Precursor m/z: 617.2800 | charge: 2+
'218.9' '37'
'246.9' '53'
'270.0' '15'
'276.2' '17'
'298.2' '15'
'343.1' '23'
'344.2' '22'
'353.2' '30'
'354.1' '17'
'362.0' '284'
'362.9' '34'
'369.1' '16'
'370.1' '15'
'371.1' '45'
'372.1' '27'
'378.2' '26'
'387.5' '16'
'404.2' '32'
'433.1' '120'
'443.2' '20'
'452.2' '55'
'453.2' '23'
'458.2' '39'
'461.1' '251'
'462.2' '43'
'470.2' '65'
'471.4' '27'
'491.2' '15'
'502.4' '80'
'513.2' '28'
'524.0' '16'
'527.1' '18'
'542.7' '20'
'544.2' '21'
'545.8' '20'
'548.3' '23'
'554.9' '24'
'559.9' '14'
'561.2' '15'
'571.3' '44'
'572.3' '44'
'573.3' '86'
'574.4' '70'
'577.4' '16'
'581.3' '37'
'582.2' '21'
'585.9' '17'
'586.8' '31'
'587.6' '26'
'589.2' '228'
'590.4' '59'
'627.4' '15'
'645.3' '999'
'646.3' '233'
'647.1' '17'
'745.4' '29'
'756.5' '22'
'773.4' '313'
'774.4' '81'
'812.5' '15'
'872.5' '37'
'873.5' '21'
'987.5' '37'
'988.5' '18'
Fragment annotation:
* 276.2 = y2
* 404.2 = y3
* 491.2 = y4
* 548.3 = y5
* 645.3 = y6
* 773.4 = y7
* 872.5 = y8
* 987.5 = y9
* 246.9 = b2
* 362.0 = b3
* 461.1 = b4
* 589.2 = b5
* 443.2 = b4-H2O
* 571.3 = b5-H2O
* 572.3 = b5-NH3
* 433.1 = a4
* 362.9 = b3 isotope
* 462.2 = b4 isotope
* 646.3 = y6 isotope
* 774.4 = y7 isotope
* 873.5 = y8 isotope
* 988.5 = y9 isotope
Call: DMDVQPGSQTR - 99%
PTMs: none | Molecular formula: C48H80N16O20S | Monoisotopic mass: 1232.5456 Da | Cleavages seen: 8 of 10 | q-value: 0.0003

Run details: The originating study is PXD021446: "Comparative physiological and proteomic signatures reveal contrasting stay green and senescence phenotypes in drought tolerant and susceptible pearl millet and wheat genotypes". Species listed for the study: Triticum aestivum and [Pennisetum] glaucum subsp. monodii. Recorded for this sample: extract: total protein, SDS-PAGE pre-fractionated, in-gel tryptic digest. Digestion protease: trypsin. The instrument in this experiment was LTQ Orbitrap Elite; ions were fragmented by CID. Expect fragment mass errors of up to 0.5 m/z.